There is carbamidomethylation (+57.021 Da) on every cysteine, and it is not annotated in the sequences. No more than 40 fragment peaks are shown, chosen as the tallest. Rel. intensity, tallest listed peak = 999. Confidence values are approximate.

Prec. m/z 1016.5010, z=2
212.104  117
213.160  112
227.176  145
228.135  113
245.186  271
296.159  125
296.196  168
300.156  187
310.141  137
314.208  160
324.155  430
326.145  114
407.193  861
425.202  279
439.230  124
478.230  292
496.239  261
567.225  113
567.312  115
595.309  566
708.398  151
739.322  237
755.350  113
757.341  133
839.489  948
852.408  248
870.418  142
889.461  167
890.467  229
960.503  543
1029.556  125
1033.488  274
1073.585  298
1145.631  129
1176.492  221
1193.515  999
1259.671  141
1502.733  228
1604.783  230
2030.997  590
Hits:
1. EGILNDDIYCPPETAVLL 90%
Formula: C90H142N20O31S
Precursor error: +0.2 ppm
Explained intensity: 49%
Bond coverage: 6 of 17
From protein: Moesin (Msn, P26041)
Measured neutral mass: 2030.987 Da
Specificity: one end was not made by the enzyme
Fragment ions: 227.176 [y(2)-H2O]; 245.186 [y(2)]; 300.156 [b(3)]; 324.155 [int PPE]; 425.202 [int PPET]; 496.239 [int PPETA]; 595.309 [int PPETAV]; 739.322 [b(7)-H2O]; 757.341 [b(7)]; 839.489 [y(8)]; 852.408 [b(8)-H2O]; 870.418 [b(8)]; 1033.488 [b(9)]; 1176.492 [b(10)-NH3]; 1193.515 [b(10)]

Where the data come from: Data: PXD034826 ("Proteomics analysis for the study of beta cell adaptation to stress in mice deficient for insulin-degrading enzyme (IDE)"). In terms of species, the sample is from Mus musculus. Conditions of this sample: strain: NOD; material: pancreatic islets. Proteins were cut into peptides with trypsin. These spectra were measured on timsTOF. The software merged each recognised isotope cluster into one peak at charge 1.